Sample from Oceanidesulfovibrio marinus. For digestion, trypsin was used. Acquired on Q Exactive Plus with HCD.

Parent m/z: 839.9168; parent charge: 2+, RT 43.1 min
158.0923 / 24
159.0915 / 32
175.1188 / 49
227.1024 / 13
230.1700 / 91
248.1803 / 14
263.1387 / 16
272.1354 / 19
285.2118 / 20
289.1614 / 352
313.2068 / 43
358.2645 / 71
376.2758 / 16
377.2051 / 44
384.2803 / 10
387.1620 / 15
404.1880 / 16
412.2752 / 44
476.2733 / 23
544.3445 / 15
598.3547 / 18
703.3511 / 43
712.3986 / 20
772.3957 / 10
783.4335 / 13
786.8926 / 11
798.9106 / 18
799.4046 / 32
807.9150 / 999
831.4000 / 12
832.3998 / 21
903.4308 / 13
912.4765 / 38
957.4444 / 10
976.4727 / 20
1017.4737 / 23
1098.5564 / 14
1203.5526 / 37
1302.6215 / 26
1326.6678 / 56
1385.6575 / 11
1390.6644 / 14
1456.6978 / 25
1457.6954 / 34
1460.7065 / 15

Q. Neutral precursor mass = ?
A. 1677.819 Da [(m/z − 1.00728) × 2].

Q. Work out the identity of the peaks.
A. 175.1188 (y1) | 289.1614 (y3) | 404.1880 (y4) | 703.3511 (y6) | 832.3998 (y7) | 903.4308 (y8) | 1017.4737 (y9) | 1203.5526 (y10) | 1302.6215 (y11) | 377.2051 (b1) | 476.2733 (b2) | 976.4727 (b6) | 1390.6644 (b9) | 158.0923 (y1-NH3) | 272.1354 (y3-NH3) | 387.1620 (y4-NH3) | 412.2752 (b2-CH4SO) | 598.3547 (b3-CH4SO) | 712.3986 (b4-CH4SO) | 783.4335 (b5-CH4SO) | 912.4765 (b6-CH4SO) | 1098.5564 (b7-CH4SO) | 1326.6678 (b9-CH4SO) | 807.9150 (parent-CH4SO(2+)) | 831.4000 (parent-NH3(2+)) | 159.0915 (imm(W)) | 230.1700 (cleaved tag)

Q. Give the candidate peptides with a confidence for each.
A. [TMT6plex]-M[Oxidation]VWNAEWLDGGR
Probability correct: 0.99

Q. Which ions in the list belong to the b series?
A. b1, b2, b6 and b9.

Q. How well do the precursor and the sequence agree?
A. The mass error is +3.2 ppm, as the calculated m/z is 839.9141.

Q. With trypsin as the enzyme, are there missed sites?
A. None.

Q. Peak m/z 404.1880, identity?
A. For m/z 404.1880, the assignment is y4: the last 4 residues (DGGR), charge 1+.